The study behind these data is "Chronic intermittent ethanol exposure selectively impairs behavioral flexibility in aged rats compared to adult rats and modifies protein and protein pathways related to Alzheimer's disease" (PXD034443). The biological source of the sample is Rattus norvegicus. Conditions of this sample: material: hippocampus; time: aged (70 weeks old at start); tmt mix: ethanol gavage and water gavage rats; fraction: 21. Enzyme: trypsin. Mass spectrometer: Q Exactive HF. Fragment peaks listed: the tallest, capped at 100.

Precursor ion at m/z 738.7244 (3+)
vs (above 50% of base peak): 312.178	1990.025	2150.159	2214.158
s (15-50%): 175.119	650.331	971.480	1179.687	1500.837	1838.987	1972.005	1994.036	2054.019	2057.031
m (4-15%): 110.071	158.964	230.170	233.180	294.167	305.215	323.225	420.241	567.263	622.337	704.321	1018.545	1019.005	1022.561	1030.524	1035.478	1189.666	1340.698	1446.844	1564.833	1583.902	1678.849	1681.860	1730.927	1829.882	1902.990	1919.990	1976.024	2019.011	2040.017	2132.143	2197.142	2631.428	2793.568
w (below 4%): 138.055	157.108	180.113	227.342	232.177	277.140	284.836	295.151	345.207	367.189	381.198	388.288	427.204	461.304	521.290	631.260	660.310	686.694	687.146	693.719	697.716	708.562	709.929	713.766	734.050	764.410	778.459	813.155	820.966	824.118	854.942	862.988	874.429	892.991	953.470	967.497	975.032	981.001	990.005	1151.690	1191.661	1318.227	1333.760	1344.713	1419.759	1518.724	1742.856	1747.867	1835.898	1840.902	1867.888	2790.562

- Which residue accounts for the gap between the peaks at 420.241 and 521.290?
  The gap amounts to 101.049; the matching residue is threonine (T) at residue mass 101.048.

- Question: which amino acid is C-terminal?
  R, that is, arginine.

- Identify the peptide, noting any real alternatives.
  [+304.2071]-DTEPK[+304.2071]PGLHGM[+15.9949]DHR
Certainty: very strong

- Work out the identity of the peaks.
  110.071 is H immonium, 157.108 is y1-H2O+, 175.119 is y1+, 294.167 is y2-H2O+, 295.151 is y2-NH3+, 305.215 is cleaved tag, 312.178 is y2+, 420.241 is b1+, 427.204 is y3+, 521.290 is b2+, 567.263 is y5-CH4SO+, 622.337 is a3+, 631.260 is y5+, 650.331 is b3+, 704.321 is y6-CH4SO+, 820.966 is b10++, 874.429 is y8-CH4SO+, 971.480 is y9-CH4SO+, 1035.478 is y9+, 1151.690 is a5+, 1179.687 is b5+, 1333.760 is b7+, 1446.844 is b8+, 1500.837 is y11-CH4SO+, 1564.833 is y11+, 1583.902 is b9+, 1730.927 is y13-CH4SO+, 1838.987 is b12-CH4SO+, 1902.990 is b12+, 2214.158 is p+

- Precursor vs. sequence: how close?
  Calc. m/z 738.7242, error +0.2 ppm.

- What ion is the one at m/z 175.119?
  m/z 175.119 is y1+: the last residue (R), charge 1+.

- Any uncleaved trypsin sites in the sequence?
  No missed cleavages.